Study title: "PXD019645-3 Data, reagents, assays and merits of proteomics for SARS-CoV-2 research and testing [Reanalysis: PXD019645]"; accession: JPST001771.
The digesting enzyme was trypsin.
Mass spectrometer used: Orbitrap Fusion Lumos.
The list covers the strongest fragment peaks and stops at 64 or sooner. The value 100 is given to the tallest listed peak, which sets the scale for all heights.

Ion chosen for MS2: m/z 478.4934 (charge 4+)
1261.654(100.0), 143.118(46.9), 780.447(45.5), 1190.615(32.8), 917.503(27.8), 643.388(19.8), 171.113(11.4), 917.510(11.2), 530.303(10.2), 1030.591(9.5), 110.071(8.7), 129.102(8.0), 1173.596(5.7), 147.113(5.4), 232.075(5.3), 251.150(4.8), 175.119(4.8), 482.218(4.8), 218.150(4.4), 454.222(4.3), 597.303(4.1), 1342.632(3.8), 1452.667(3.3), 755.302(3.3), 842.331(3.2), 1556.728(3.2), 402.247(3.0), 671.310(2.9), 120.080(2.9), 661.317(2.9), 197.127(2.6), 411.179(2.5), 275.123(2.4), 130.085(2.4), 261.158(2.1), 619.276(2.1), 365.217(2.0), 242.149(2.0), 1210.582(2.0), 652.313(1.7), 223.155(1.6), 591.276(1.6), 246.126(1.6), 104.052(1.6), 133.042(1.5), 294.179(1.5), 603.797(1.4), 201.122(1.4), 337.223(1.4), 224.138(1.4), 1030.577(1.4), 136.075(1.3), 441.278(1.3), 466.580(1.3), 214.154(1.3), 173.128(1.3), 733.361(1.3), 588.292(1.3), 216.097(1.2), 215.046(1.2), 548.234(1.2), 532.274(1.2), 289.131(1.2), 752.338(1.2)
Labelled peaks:
147.11  y1
1210.58  y9
671.31  y10^2
1556.73  y12
242.15  b2
129.10  y1-H2O
130.09  y1-NH3
532.27  y8-H2O^2
1452.67  y11-NH3
224.14  b2-H2O
337.22  b3-H2O
214.15  a2
104.05  M immonium
136.08  Y immonium
Ranking: {"QLLSQMEEKEEQYKK": "90%"}
Formula: C82H135N21O29S; Precursor mass error: -0.5 ppm; Explained intensity: 8%; Measured neutral mass: 1909.944 Da